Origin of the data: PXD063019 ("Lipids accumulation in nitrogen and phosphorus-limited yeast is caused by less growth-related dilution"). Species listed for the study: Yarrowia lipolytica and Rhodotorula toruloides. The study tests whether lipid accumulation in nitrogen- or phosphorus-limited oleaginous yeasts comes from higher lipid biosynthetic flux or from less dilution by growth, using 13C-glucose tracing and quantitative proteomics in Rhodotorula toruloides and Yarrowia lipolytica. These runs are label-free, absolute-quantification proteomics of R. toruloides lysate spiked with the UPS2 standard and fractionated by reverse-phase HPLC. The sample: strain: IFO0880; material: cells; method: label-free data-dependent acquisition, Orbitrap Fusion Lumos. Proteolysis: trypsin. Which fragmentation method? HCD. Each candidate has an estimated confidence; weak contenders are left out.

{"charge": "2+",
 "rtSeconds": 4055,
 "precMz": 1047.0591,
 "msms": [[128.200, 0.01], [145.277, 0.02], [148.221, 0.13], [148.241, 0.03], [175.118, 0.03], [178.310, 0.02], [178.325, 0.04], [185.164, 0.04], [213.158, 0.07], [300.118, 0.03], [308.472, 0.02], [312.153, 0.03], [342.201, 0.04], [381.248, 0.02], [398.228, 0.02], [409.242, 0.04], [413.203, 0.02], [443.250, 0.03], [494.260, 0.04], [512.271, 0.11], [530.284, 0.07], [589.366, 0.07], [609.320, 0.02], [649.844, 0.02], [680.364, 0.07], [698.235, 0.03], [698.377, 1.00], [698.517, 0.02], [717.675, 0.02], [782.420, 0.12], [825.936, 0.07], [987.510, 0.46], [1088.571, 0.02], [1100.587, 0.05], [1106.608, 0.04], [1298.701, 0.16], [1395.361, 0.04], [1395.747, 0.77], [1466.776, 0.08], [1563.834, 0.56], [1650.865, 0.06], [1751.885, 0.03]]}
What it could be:
1. IVETSPAPPTIPEGDLSTLR (0.99)
Mods: none
Elemental formula: C92H153N23O32
Monoisotopic mass: 2092.1052 Da
Matched intensity: 87%
Backbone bonds with an ion: 11 of 19
Observed mass: 2092.104 Da
Residues whose order the peaks leave open: I1-V2, P9-T10, P12-D15, L16-L19
Interpreted peaks: b7 at 698.377; y13 at 1395.747; y15 at 1563.834; y9 at 987.510; y12 at 1298.701; y15^2 at 782.420; b5-H2O at 512.271; y14 at 1466.776; y16^2 at 825.936; b2 at 213.158; y5 at 589.366; b5 at 530.284; b7-H2O at 680.364; y16 at 1650.865; y10 at 1100.587; internal PPTI at 409.242; b3 at 342.201; a2 at 185.164; b11 at 1106.608; b4 at 443.250; y17 at 1751.885; y1 at 175.118; y12^2 at 649.844; b6-H2O at 609.320